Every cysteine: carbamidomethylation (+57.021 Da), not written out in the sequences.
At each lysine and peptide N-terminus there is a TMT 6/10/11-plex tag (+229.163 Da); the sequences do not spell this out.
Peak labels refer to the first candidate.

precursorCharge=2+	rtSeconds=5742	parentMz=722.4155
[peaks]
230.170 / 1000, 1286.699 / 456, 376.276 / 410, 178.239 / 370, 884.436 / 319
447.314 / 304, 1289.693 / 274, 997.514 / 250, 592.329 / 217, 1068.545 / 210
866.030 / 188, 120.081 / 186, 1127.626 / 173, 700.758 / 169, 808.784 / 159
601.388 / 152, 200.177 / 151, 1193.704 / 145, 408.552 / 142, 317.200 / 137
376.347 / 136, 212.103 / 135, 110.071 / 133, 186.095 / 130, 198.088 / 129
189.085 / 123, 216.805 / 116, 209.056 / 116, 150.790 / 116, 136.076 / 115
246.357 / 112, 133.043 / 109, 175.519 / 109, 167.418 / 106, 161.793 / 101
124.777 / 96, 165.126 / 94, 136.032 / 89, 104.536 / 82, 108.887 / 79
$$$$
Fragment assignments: y1 +K at 376.276, y2 +A at 447.314, y7 at 1127.626, b1 +S at 317.200, b3 +FQ at 592.329, b5 +EY at 884.436, b6 +L at 997.514, b7 +A at 1068.545, imm(F) at 120.081, imm(Y) at 136.076, cleaved tag at 230.170
Proposed sequence: SFQEYLAK
How sure: probable, 95%
Modifications: only the fixed ones; Calculated monoisotopic mass: 1442.8175 Da; Precursor error: -0.7 ppm; Share of listed intensity explained: 43%; Bond coverage: 5 of 7; Protein match: Guanine nucleotide-binding protein-like 1 (GNL1, A0ABI7ZV55); Species: Felis catus

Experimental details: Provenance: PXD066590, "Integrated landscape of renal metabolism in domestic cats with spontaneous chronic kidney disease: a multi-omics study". Biological source: Felis catus. The sample: material: kidney medulla. Proteolysis: trypsin. Spectra were acquired on Orbitrap Fusion Lumos.